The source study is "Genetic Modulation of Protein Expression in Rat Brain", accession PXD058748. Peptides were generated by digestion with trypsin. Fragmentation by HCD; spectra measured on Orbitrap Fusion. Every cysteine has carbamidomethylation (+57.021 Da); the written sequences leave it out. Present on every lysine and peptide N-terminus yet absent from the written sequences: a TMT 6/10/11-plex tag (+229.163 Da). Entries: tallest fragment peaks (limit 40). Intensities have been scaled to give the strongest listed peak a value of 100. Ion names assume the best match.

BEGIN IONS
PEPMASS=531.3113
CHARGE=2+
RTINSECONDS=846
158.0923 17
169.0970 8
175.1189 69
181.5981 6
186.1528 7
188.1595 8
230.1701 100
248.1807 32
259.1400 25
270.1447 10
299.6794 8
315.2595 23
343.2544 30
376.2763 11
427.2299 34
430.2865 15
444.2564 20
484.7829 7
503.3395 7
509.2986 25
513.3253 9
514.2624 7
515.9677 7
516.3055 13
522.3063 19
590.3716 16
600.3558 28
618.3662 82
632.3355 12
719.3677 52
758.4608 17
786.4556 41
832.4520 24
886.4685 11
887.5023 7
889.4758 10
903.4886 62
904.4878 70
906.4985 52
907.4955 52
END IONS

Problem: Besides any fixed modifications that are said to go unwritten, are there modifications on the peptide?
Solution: The answer is no.

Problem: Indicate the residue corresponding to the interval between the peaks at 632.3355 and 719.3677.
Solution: It works out to 87.0322, which fits serine (S) (residue mass 87.0320).

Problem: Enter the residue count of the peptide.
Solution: Residue count: 8.

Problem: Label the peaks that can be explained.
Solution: 158.0923 (y1-NH3); 169.0970 (internal PA); 175.1189 (y1); 230.1701 (whole tag); 259.1400 (y2-NH3); 270.1447 (internal PAT); 315.2595 (a1); 343.2544 (b1); 427.2299 (y4-NH3); 430.2865 (b2); 444.2564 (y4); 503.3395 (a3); 513.3253 (b3-H2O); 514.2624 (y5-NH3); 522.3063 (p-H2O²⁺); 590.3716 (a4); 600.3558 (b4-H2O); 618.3662 (b4); 632.3355 (y6); 719.3677 (y7); 758.4608 (a6); 786.4556 (b6); 887.5023 (b7)

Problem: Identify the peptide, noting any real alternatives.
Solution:
#1 LSTSPATR: near certain, 99%

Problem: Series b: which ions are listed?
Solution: b1, b2, b4, b6 and b7.

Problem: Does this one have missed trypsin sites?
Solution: None present.